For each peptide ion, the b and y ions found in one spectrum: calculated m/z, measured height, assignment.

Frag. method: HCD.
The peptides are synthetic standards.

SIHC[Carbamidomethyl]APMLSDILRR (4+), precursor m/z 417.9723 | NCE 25
175.119 134 y1
201.123 28 b2
253.821 5 y6+++
279.198 145 y4++
285.129 38 b5++
291.515 12 y7+++
331.220 8 y2
333.655 210 b6++
336.711 36 y5++
338.182 43 b3
367.546 293 y9+++
380.227 398 y6++
391.225 5 y10+++
399.175 17 b7++
436.769 999 y7++
444.304 6 y3
490.255 99 y12+++
498.213 66 b4
502.289 582 y8++
527.950 18 y13+++
550.816 587 y9++
557.388 12 y4
569.250 248 b5
586.334 21 y10++
666.303 25 b6
666.350 23 y11++
672.415 5 y5
759.447 11 y6
797.343 56 b7

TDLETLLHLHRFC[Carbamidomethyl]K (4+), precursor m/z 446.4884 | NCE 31
147.113 682 y1
217.082 391 b2
307.143 67 y2
333.176 40 y7+++
374.190 55 y5++
408.566 52 y9+++
430.732 113 y6++
442.248 101 y10+++
454.212 57 y3
459.209 42 b4
485.263 53 y11+++
499.261 520 y7++
522.957 80 y12+++
555.803 420 y8++
610.313 141 y4
612.345 383 y9++
662.869 999 y10++
665.367 59 b11++
727.390 801 y11++
747.372 315 y5
860.456 221 y6
997.515 155 y7

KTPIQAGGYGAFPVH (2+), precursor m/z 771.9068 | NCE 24
156.077 667 y1
230.150 106 b2
255.145 39 y2
352.198 649 y3
440.287 39 b4
499.266 114 y4
522.777 17 b11++
552.267 36 y11++
568.345 32 b5
570.303 16 y5
596.311 31 b12++
608.809 16 y12++
627.325 78 y6
639.382 44 b6
644.838 52 b13++
657.336 999 y13++
694.372 16 b14++
696.404 23 b7
707.859 236 y14++
753.425 17 b8
790.388 34 y7
847.410 50 y8
904.431 185 y9
916.489 41 b9
975.468 165 y10
1044.547 79 b11
1103.527 113 y11
1191.616 306 b12
1216.611 23 y12
1313.664 137 y13
1387.737 161 b14

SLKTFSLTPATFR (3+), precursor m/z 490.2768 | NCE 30
175.119 42 y1
201.123 35 b2
296.166 448 y5++
322.187 18 y2
329.218 7 b3
346.690 26 y6++
389.229 8 b7++
403.232 5 y7++
423.235 135 y3
430.266 24 b4
439.753 38 b8++
494.272 231 y4
577.334 104 b5
591.325 999 y5
634.854 5 y11++
664.366 121 b6
692.373 81 y6
777.451 135 b7
878.498 21 b8

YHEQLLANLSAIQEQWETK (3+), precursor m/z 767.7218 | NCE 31
147.113 341 y1
248.160 399 y2
301.130 179 b2
377.203 271 y3
392.703 88 b6++
428.222 96 b7++
430.172 59 b3
474.725 124 y7++
485.243 228 b8++
531.267 49 y8++
541.785 331 b9++
563.282 382 y4
585.301 126 b10++
610.301 141 y10++
620.820 61 b11++
671.315 437 b5
691.341 300 y5
759.383 126 y13++
784.399 545 b6
820.384 619 y6
855.436 544 b7
948.442 999 y7
969.479 753 b8
1061.526 489 y8
1082.563 177 b9
1132.563 461 y9
1219.595 526 y10
1240.632 180 b11
1353.716 82 b12

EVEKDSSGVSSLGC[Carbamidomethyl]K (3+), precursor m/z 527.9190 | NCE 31
147.113 134 y1
229.118 52 b2
282.644 36 y5++
307.143 84 y2
326.160 70 y6++
364.165 413 y3
466.222 29 b9++
477.249 272 y4
564.281 415 y5
601.283 43 b5
612.798 34 y12++
638.307 37 b13++
651.313 999 y6
677.319 135 y13++
750.381 48 y7
807.403 84 y8
832.368 178 b8

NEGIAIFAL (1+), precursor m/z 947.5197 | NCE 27
203.139 29 y2
244.093 322 b2
301.114 500 b3
350.207 115 y3
414.198 457 b4
463.292 36 y4
485.235 999 b5
534.329 41 y5
598.320 355 b6
704.434 18 y7
745.388 170 b7
816.425 103 b8

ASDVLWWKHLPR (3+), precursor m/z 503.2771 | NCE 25
159.076 193 b2
175.119 9 y1
261.661 27 y4++
272.172 65 y2
274.103 111 b3
325.708 12 y5++
373.172 58 b4
385.256 46 y3
418.748 72 y6++
486.256 30 b5
511.788 265 y7++
522.315 116 y4
562.288 9 b9++
568.330 470 y8++
617.864 277 y9++
650.410 41 y5
667.356 12 b11++
672.335 12 b6
675.378 999 y10++
718.893 614 y11++
836.489 56 y6
858.414 6 b7
1022.568 23 y7
1135.652 3 y8

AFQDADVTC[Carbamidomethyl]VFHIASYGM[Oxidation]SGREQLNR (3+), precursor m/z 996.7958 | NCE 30
175.119 357 y1
219.113 794 b2
289.162 51 y2
347.171 473 b3
402.246 43 y3
436.738 47 y7++
462.198 740 b4
530.305 77 y4
533.235 232 b5
648.262 544 b6
707.331 203 y12++
742.849 483 y13++
747.331 216 b7
799.391 293 y14++
867.921 555 y15++
913.414 85 b16++
941.455 618 y16++
959.502 529 y8
990.989 164 y17++
1071.004 472 y18++
1121.528 999 y19++
1228.576 535 y21++
1264.094 242 y22++
1321.608 353 y23++

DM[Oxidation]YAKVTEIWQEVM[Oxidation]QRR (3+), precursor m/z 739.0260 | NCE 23
175.119 401 y1
263.070 713 b2
426.133 527 b3
497.170 382 b4
627.297 103 b10++
631.327 335 y9++
746.372 629 y11++
795.906 999 y12++
859.954 616 y13++
895.473 744 y14++
977.004 813 y15++